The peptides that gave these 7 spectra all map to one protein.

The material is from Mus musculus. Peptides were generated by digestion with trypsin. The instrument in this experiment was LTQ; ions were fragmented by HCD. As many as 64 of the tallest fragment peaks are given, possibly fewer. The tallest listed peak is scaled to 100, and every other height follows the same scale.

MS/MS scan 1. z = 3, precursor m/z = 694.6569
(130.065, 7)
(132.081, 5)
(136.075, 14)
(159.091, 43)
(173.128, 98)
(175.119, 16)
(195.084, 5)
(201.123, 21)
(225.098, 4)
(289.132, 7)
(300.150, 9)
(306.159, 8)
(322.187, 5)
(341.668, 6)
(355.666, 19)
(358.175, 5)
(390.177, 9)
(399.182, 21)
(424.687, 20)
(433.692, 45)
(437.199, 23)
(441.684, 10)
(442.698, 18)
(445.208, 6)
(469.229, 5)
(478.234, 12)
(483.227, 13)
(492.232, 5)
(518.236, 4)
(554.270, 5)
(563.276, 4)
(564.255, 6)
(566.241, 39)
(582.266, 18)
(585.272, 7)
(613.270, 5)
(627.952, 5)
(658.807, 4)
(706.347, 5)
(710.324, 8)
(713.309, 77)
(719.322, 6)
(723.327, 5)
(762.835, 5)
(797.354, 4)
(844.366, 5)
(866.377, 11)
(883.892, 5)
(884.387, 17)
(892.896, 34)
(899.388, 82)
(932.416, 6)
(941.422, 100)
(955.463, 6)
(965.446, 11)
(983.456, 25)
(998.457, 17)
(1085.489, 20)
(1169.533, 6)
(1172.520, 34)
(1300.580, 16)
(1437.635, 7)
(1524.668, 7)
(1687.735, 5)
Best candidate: TVPPYSHQSSVWFEMMR 0.99
Fragment assignments: 941.42 -> y15 2+, 173.13 -> a2, 899.39 -> y6, 713.31 -> y5, 159.09 -> imm W, 566.24 -> y4, 892.90 -> y14 2+, 1172.52 -> y9, 437.20 -> y3, 201.12 -> b2, 1085.49 -> y8, 582.27 -> int. PPYSH, 884.39 -> y14-NH3 2+, 998.46 -> y7, 1300.58 -> y10, 175.12 -> y1, 136.08 -> imm Y, 441.68 -> y6-NH3 2+, 710.32 -> y11-H2O 2+, 306.16 -> y2, 1437.64 -> y11, 289.13 -> y2-NH3, 1524.67 -> y12, 932.42 -> y15-H2O 2+, 719.32 -> y11 2+, 445.21 -> int. PPYS, 1687.74 -> y13, 883.89 -> y14-H2O 2+, 627.95 -> y15 3+, 358.18 -> int. PPY, 762.84 -> y12 2+, 844.37 -> y13 2+, 613.27 -> int. PYSHQ, 225.10 -> int. SH

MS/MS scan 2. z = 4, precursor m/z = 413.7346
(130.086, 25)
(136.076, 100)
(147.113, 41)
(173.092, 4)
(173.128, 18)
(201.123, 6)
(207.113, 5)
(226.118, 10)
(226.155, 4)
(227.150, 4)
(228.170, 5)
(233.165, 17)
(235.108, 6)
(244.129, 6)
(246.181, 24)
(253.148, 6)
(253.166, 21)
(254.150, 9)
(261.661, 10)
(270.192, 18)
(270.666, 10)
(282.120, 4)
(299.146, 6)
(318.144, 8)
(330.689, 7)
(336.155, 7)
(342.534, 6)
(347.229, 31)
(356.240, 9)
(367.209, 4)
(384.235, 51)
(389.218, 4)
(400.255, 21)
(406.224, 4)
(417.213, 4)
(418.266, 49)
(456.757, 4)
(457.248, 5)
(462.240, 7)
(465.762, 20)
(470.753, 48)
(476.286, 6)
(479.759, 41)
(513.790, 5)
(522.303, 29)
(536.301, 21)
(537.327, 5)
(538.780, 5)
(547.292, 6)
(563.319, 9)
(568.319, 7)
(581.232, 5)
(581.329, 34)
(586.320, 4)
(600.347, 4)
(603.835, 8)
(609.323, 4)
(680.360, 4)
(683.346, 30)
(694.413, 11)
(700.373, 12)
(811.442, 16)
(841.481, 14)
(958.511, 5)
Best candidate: LRNPSDKFIYATVK 0.99
Fragment assignments: 136.08 -> imm Y, 384.24 -> b3, 418.27 -> y4, 470.75 -> b8-H2O 2+, 479.76 -> b8 2+, 147.11 -> y1, 581.33 -> y5, 347.23 -> y3, 683.35 -> b6, 130.09 -> y1-NH3, 246.18 -> y2, 253.17 -> b2-NH3, 400.26 -> y4-H2O, 536.30 -> b9 2+, 270.19 -> b2, 811.44 -> b7, 841.48 -> y7, 694.41 -> y6, 563.32 -> y5-H2O, 356.24 -> a3, 318.14 -> int. YAT-H2O, 568.32 -> b5, 336.16 -> int. YAT, 235.11 -> int. YA, 476.29 -> y8-H2O 2+, 244.13 -> int. DK, 201.12 -> y4-NH3 2+, 958.51 -> b8, 228.17 -> y2-H2O, 207.11 -> int. YA-CO, 367.21 -> b3-NH3, 609.32 -> b10-NH3 2+, 173.09 -> int. AT, 406.22 -> b7 2+, 586.32 -> y10 2+

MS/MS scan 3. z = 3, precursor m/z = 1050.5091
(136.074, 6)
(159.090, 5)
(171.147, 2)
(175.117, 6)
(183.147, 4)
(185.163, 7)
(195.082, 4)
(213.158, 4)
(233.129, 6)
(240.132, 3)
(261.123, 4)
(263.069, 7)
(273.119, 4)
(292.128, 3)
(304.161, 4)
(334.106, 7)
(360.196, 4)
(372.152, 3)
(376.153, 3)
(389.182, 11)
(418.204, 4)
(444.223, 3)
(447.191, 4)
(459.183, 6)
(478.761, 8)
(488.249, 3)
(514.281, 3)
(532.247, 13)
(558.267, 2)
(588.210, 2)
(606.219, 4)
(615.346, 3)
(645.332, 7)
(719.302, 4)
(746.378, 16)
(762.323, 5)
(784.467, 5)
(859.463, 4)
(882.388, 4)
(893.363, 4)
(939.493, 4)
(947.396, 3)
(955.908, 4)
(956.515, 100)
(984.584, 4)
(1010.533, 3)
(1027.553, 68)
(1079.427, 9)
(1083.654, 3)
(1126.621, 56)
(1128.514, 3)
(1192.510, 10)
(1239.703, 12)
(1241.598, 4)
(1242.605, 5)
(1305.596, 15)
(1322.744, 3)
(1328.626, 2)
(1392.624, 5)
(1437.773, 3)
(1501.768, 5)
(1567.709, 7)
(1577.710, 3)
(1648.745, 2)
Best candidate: KEWNGM(+15.99)MGELLSGQADM(+15.99)IVAPLTINNER 0.95
Fragment assignments: 956.52 -> y8, 1027.55 -> y9, 1126.62 -> y10, 746.38 -> y6, 1305.60 -> b11, 532.25 -> y4, 1239.70 -> y11, 1192.51 -> b10, 1079.43 -> b9, 478.76 -> y8 2+, 645.33 -> y5, 185.16 -> int. IV-CO, 334.11 -> int. ADM(+15.99), 263.07 -> int. DM(+15.99), 175.12 -> y1, 1392.62 -> b12, 1501.77 -> y13, 159.09 -> imm W, 1242.61 -> b11-CH4SO 13C, 762.32 -> b6, 304.16 -> y2, 859.46 -> y7, 882.39 -> b16 2+, 273.12 -> int. SGQ, 893.36 -> b7, 360.20 -> int. M(+15.99)IV, 213.16 -> int. IV, 939.49 -> y8-NH3, 1241.60 -> b11-CH4SO, 955.91 -> b17 2+, 447.19 -> int. ADM(+15.99)I, 418.20 -> y3, 240.13 -> b2-H2O, 1437.77 -> y13-CH4SO, 376.15 -> int. DM(+15.99)I, 947.40 -> b17-NH3 2+, 444.22 -> b3, 1128.51 -> b10-CH4SO, 514.28 -> y9 2+, 1010.53 -> y9-NH3, 1577.71 -> b14, 1322.74 -> y12-CH4SO, 372.15 -> int. GQAD, 558.27 -> b4, 1648.75 -> b15, 1328.63 -> b12-CH4SO

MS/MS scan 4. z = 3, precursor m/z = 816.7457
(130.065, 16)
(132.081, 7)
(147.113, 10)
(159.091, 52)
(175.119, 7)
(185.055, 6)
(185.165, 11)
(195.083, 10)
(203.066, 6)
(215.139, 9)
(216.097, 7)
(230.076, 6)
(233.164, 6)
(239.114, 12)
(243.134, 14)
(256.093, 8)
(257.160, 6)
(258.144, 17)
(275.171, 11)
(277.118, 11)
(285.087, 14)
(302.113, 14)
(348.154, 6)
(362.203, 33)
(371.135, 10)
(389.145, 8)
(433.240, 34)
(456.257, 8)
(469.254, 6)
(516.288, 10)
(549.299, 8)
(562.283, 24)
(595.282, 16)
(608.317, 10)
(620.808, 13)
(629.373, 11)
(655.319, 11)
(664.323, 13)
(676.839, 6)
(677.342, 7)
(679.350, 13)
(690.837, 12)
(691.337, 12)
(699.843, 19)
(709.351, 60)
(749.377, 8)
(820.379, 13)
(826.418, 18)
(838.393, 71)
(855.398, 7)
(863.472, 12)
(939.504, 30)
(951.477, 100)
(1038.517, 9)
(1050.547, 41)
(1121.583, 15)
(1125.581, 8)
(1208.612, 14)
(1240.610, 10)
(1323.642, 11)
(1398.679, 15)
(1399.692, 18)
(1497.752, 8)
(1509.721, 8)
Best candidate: DNKLHAFIWDSAVLEFEASQK 0.99
Fragment assignments: 951.48 -> y8, 838.39 -> y7, 709.35 -> y6, 159.09 -> imm W, 1050.55 -> y9, 433.24 -> y4, 362.20 -> y3, 939.50 -> b8, 562.28 -> y5, 699.84 -> b12 2+, 826.42 -> b7, 1399.69 -> b12 13C, 258.14 -> y2-NH3, 1398.68 -> b12, 1121.58 -> y10, 302.11 -> int. WD, 243.13 -> int. LE, 1208.61 -> y11, 620.81 -> b10 2+, 679.35 -> b6, 664.32 -> b11 2+, 820.38 -> y7-H2O, 691.34 -> y6-H2O, 690.84 -> b12-H2O 2+, 655.32 -> b11-H2O 2+, 1323.64 -> y12, 277.12 -> int. EF, 275.17 -> y2, 608.32 -> b5, 147.11 -> y1, 371.14 -> int. WDS-H2O, 1240.61 -> b10, 215.14 -> int. LE-CO, 1509.72 -> y13, 1125.58 -> b9, 389.15 -> int. WDS, 749.38 -> b13 2+, 1497.75 -> b13, 216.10 -> int. SQ, 185.06 -> int. DS-H2O, 469.25 -> int. LHAF, 230.08 -> b2, 257.16 -> y2-H2O, 203.07 -> int. DS, 348.15 -> int. FEA

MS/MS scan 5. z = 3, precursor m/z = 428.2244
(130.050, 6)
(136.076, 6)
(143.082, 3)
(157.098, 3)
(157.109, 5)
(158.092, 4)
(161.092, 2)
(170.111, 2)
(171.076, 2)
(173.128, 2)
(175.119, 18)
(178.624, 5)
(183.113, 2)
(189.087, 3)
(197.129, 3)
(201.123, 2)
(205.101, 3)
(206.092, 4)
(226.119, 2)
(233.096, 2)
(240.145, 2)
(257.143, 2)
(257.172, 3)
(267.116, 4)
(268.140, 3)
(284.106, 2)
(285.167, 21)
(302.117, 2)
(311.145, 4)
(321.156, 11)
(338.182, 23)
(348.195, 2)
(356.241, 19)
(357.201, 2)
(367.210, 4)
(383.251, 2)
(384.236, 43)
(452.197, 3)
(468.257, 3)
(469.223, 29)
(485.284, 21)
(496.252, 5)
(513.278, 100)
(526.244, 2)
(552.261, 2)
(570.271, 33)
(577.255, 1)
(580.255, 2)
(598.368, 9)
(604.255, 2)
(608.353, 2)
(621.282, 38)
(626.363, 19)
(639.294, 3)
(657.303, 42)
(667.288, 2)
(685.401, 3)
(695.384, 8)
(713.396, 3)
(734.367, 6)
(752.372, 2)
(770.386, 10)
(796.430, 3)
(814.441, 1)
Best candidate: RQVELSTMYR 0.99
Fragment assignments: 513.28 -> b4, 384.24 -> b3, 657.30 -> y5, 570.27 -> y4, 469.22 -> y3, 338.18 -> y2, 285.17 -> b2, 485.28 -> a4, 626.36 -> b5, 356.24 -> a3, 175.12 -> y1, 321.16 -> y2-NH3, 770.39 -> y6, 598.37 -> a5, 695.38 -> b6-H2O, 136.08 -> imm Y, 157.11 -> y1-H2O, 496.25 -> b4-NH3, 158.09 -> y1-NH3, 367.21 -> b3-NH3, 639.29 -> y5-H2O, 713.40 -> b6, 268.14 -> b2-NH3, 452.20 -> y3-NH3, 189.09 -> int. ST, 205.10 -> int. TM-CO, 685.40 -> a6, 796.43 -> b7-H2O, 257.17 -> a2, 257.14 -> b4 2+, 161.09 -> int. ST-CO, 752.37 -> y6-H2O, 233.10 -> int. TM, 183.11 -> int. LS-H2O, 201.12 -> int. LS, 552.26 -> y4-H2O, 348.20 -> b6-H2O 2+, 173.13 -> int. LS-CO, 171.08 -> int. ST-H2O, 608.35 -> b5-H2O, 357.20 -> b6 2+, 814.44 -> b7

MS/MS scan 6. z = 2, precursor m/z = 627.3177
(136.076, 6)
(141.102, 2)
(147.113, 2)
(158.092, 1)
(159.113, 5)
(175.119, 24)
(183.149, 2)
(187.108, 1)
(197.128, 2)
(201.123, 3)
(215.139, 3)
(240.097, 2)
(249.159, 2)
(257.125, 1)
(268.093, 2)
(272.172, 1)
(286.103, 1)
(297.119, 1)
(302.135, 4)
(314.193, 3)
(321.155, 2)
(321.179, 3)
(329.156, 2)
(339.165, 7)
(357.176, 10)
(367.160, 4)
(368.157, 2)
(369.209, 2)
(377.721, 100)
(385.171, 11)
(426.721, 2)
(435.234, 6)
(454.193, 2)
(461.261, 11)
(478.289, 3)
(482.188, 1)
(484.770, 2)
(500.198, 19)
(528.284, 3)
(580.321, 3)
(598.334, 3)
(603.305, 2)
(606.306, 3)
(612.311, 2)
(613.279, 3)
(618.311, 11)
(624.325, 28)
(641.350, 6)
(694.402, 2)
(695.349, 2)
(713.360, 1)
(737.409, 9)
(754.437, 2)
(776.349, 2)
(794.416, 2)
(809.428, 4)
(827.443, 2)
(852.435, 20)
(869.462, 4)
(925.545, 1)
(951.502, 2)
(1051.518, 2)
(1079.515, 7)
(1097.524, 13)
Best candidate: (-17.03)-QSSVDIYFRR 0.99
Fragment assignments: 377.72 -> y5 2+, 624.33 -> y4-NH3, 175.12 -> y1, 852.44 -> y6-NH3, 500.20 -> b5, 618.31 -> prec-H2O 2+, 461.26 -> y3-NH3, 385.17 -> b4, 357.18 -> a4, 737.41 -> y5-NH3, 1079.52 -> b9, 435.23 -> y6 2+, 136.08 -> imm Y, 641.35 -> y4, 159.11 -> int. SV-CO, 869.46 -> y6, 367.16 -> b4-H2O, 302.14 -> int. SVD, 478.29 -> y3, 613.28 -> b6, 580.32 -> int. IYFR, 528.28 -> y8 2+, 314.19 -> y2-NH3, 484.77 -> y7 2+, 1051.52 -> a9, 426.72 -> y6-NH3 2+, 951.50 -> y7-NH3, 776.35 -> b7, 754.44 -> y5, 369.21 -> y5-NH3 2+, 268.09 -> b3-H2O, 187.11 -> int. SV, 286.10 -> b3, 158.09 -> y1-NH3, 482.19 -> b5-H2O

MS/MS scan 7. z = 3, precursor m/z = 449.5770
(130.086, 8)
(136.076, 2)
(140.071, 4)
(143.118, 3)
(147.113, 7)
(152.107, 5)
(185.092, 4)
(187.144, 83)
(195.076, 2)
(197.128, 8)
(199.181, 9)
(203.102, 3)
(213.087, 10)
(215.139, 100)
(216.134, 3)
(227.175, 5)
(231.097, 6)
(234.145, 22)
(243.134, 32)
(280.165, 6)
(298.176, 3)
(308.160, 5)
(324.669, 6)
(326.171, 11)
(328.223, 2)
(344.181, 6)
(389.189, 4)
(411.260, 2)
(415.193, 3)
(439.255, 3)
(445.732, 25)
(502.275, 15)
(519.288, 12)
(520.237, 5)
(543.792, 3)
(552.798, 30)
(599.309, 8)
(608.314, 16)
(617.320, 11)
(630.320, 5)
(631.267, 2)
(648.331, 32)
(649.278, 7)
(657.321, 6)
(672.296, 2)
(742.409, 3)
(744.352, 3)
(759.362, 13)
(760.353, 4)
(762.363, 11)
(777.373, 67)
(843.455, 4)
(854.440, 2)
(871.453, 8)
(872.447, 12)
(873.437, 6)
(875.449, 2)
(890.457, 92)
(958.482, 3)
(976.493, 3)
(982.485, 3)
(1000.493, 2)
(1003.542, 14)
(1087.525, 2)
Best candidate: LETLLEERESK 0.99
Fragment assignments: 215.14 -> a2, 890.46 -> y7, 777.37 -> y6, 243.13 -> b2, 648.33 -> y5, 552.80 -> y9 2+, 445.73 -> y7 2+, 234.15 -> y2, 608.31 -> y10-H2O 2+, 502.28 -> y8 2+, 1003.54 -> y8, 759.36 -> y6-H2O, 519.29 -> y4, 872.45 -> y7-H2O, 326.17 -> b3-H2O, 617.32 -> y10 2+, 213.09 -> int. ET-H2O, 199.18 -> int. LL-CO, 130.09 -> y1-NH3, 147.11 -> y1, 873.44 -> y7-NH3, 231.10 -> int. ET, 344.18 -> b3, 324.67 -> y5 2+, 227.18 -> int. LL, 630.32 -> y5-H2O, 389.19 -> y6 2+, 760.35 -> y6-NH3, 543.79 -> y9-H2O 2+, 415.19 -> int. EER, 203.10 -> int. ET-CO, 439.26 -> b4-H2O, 216.13 -> y2-H2O, 328.22 -> int. TLL

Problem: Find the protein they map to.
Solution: Glutamate receptor ionotropic, NMDA 1 (Grin1, P35438).

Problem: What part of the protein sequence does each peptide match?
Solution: TVPPYSHQSSVWFEMMR (140-156), LETLLEERESK (180-190), KEWNGMMGELLSGQADMIVAPLTINNER (496-523), LRNPSDKFIYATVK (672-685), QSSVDIYFRR (686-695), RQVELSTMYR (695-704), DNKLHAFIWDSAVLEFEASQK (723-743).

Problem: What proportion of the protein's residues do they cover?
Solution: 110 of 938 residues; coverage 12%.